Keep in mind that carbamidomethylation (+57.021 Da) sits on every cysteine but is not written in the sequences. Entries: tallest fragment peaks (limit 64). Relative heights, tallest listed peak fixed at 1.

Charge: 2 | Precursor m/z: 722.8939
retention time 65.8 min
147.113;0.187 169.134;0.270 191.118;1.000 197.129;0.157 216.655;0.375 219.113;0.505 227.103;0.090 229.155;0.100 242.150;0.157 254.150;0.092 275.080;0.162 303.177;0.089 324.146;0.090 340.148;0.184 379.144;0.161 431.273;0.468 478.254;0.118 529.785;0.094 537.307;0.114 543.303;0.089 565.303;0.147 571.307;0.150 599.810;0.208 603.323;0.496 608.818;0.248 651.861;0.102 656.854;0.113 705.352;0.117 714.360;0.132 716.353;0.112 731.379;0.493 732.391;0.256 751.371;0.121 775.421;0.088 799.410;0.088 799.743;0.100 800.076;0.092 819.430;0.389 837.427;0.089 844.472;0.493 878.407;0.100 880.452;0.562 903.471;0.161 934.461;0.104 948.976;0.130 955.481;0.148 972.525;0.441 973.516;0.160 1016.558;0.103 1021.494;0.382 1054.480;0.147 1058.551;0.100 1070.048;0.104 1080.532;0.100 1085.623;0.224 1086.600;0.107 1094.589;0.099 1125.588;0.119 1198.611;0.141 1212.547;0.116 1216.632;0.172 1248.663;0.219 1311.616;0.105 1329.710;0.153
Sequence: PVGPPPERDIASLP, 99%
Mods: none
Formula: C65H105N17O20
Theoretical neutral mass: 1443.7722 Da
Error: +0.7 ppm
Intensity explained: 18%
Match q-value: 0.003
Protein: Allograft inflammatory factor 1 (AIF1L, A0A3Q1LZC1)
Observed mass: 1443.773 Da
Order not shown by the fragments: P1-V2, P5-I10
Identified fragments:
mz,ion
169.134,a2
197.129,b2
229.155,y2
254.150,b3
529.785,b10^2
565.303,b11^2
599.810,b12-18^2
608.818,b12^2
656.854,b13-17^2
1058.551,b10
1094.589,y10
1198.611,b12-18
1216.632,b12
1248.663,y12
1329.710,b13

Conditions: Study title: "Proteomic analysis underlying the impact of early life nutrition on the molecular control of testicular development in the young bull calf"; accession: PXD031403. Sample origin: Bos taurus. Sample details: material: testes parenchyma. The peptides result from digestion with trypsin. The instrument in this experiment was Q Exactive; ions were fragmented by HCD.